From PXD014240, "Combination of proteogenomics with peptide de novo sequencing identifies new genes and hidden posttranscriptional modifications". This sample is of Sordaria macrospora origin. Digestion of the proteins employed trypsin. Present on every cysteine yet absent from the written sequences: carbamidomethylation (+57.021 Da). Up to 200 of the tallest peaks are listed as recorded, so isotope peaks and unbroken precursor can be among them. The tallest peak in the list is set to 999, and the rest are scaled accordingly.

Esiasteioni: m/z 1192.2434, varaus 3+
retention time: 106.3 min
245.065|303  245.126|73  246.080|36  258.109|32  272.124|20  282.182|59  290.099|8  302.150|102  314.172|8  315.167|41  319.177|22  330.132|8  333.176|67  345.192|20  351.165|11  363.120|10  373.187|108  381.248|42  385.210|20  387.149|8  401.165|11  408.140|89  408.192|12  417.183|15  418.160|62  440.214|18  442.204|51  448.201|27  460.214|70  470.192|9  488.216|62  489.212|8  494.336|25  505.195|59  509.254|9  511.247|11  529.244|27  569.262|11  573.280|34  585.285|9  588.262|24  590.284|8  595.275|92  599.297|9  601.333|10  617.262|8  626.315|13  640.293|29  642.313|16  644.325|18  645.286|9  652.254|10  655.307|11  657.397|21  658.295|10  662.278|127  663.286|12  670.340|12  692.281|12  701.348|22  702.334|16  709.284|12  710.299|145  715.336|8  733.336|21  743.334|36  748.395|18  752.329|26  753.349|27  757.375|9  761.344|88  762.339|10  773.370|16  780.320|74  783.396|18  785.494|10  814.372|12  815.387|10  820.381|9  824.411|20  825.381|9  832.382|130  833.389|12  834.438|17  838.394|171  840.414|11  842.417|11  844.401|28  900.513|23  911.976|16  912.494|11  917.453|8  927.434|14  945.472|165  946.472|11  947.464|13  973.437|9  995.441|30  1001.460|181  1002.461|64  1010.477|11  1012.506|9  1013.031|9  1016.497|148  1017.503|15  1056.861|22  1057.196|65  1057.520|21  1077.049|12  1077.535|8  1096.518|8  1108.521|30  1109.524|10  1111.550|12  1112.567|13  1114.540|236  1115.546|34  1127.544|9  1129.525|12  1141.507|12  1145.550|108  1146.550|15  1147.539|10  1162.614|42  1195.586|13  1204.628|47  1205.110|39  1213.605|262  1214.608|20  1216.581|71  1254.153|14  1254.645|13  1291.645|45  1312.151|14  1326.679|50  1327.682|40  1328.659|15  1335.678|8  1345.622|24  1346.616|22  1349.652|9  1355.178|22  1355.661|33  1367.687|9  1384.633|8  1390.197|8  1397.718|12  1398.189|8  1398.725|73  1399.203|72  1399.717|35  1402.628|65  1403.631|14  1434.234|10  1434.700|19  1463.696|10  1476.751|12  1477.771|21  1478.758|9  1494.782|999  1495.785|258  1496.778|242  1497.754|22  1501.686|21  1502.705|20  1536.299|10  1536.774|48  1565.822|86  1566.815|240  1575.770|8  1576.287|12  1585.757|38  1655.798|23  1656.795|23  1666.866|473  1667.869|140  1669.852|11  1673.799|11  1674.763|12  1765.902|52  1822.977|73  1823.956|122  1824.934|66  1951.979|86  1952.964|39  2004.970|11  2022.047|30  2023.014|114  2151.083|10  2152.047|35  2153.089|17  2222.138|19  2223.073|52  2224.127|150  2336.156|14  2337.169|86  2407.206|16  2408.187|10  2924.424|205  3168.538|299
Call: DEYPFGASSDVALAEAEGVTAPAIVLYKDFDEGK
Confidence: 99%
PTMs: none; Theoretical neutral mass: 3573.7039 Da; Intensity explained: 51%; Bonds covered: 26 of 33; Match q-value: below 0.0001; Measured neutral mass: 3573.708 Da; Order not shown by the fragments: D1-Y3, S8-V11, E32-K34
Labelled peaks: 333.176 = y_3, 448.201 = y_4, 595.275 = y_5, 710.299 = y_6, 838.394 = y_7, 1001.460 = y_8, 1114.540 = y_9, 1213.605 = y_10, 1326.679 = y_11, 1397.718 = y_12, 1494.782 = y_13, 1565.822 = y_14, 1666.866 = y_15, 1765.902 = y_16, 1822.977 = y_17, 911.976 = y_17++, 1951.979 = y_18, 2023.014 = y_19, 2152.047 = y_20, 2223.073 = y_21, 2336.156 = y_22, 2407.206 = y_23, 1398.189 = y_27++, 408.140 = b_3, 505.195 = b_4, 652.254 = b_5, 709.284 = b_6, 780.320 = b_7, 315.167 = y_3-H2O, 692.281 = y_6-H2O, 820.381 = y_7-H2O, 1096.518 = y_9-H2O, 1195.586 = y_10-H2O, 1476.751 = y_13-H2O, 1477.771 = y_13-NH3, 1575.770 = y_31-NH3++, 245.126 = internal PF, 258.109 = internal AEG, 272.124 = internal AEA, 282.182 = internal PAI, 290.099 = internal SSD, 302.150 = internal PFG, 314.172 = internal LAE, 373.187 = internal PFGA, 381.248 = internal PAIV, 385.210 = internal ALAE, 387.149 = internal EAEG, 401.165 = internal AEAE, 408.192 = internal YPF, 494.336 = internal PAIVL, 657.397 = internal PAIVLY, 1002.461 = y_8 M+1, 1115.546 = y_9 M+1, 1214.608 = y_10 M+1, 1327.682 = y_11 M+1, 1495.785 = y_13 M+1, 1496.778 = y_13 M+2, 1667.869 = y_15 M+1